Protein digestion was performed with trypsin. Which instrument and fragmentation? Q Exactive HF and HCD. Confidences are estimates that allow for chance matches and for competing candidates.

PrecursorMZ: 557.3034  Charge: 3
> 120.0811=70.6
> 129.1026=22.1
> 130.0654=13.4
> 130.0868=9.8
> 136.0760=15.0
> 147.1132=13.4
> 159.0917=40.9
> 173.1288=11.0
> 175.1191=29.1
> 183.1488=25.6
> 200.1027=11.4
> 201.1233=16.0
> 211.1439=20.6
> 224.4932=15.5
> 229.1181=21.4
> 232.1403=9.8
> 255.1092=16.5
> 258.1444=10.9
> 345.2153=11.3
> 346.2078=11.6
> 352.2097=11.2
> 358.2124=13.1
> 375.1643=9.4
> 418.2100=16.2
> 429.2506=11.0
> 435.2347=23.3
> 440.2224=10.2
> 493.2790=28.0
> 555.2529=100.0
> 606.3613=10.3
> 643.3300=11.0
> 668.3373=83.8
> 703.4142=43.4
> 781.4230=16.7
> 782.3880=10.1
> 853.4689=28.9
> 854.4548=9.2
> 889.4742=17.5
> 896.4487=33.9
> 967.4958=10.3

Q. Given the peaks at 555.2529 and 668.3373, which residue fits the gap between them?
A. With a residue mass of 113.0841, leucine or isoleucine (L/I) matches the gap of 113.0844.

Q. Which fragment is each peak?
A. 147.1132 y1 | 346.2078 y3 | 493.2790 y4 | 606.3613 y5 | 703.4142 y6 | 352.2097 y6^2 | 889.4742 y8 | 440.2224 b4 | 555.2529 b5 | 668.3373 b6 | 781.4230 b7 | 896.4487 b8 | 967.4958 b9 | 129.1026 y1-H2O | 130.0868 y1-NH3 | 258.1444 y2-NH3 | 255.1092 b2-NH3 | 183.1488 internal-PL-CO | 200.1027 internal-AQ | 201.1233 internal-DL-CO | 211.1439 internal-PL | 229.1181 internal-DL | 358.2124 internal-PLF | 429.2506 internal-APLF | 120.0811 imm. F

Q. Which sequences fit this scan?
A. DRPADLLDAPLFAQK
How sure: 99%
Competing matches: -

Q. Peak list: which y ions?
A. y1, y3, y4, y5, y6 and y8.